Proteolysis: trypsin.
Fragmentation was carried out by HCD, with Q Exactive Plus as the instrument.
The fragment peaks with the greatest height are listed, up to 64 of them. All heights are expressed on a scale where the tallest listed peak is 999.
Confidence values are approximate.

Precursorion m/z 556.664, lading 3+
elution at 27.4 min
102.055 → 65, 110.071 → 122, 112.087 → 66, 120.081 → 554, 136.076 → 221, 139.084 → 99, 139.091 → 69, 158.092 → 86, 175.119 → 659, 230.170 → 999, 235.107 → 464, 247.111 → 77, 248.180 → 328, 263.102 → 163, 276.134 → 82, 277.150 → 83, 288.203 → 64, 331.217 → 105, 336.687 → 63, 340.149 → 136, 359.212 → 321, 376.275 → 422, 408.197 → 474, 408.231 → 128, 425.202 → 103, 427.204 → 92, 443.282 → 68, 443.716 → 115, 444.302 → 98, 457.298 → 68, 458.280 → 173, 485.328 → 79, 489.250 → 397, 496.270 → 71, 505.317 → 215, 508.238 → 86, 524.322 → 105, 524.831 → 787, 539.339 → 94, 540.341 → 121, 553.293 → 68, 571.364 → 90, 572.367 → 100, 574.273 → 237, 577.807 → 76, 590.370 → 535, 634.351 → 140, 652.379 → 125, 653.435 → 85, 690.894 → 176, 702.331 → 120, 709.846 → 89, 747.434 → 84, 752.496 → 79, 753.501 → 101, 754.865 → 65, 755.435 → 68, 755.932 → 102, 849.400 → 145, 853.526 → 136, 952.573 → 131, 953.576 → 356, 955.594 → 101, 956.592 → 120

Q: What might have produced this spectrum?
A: [TMT6plex]-SGDLGRPNQLIIR
Reliability: secure

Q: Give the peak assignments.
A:
  175.12 y1
  288.20 y2
  853.53 y7
  505.32 y8++
  590.37 y10++
  489.25 b3
  408.23 b6++
  577.81 b9++
  634.35 b10++
  690.89 b11++
  747.43 b12++
  158.09 y1-NH3
  112.09 R-NH3 immonium
  230.17 tag ion

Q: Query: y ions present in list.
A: y1, y2, y7, y8 and y10.

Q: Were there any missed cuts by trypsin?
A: Missed sites: 0.

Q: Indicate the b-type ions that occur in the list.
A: b3, b6, b9, b10, b11 and b12.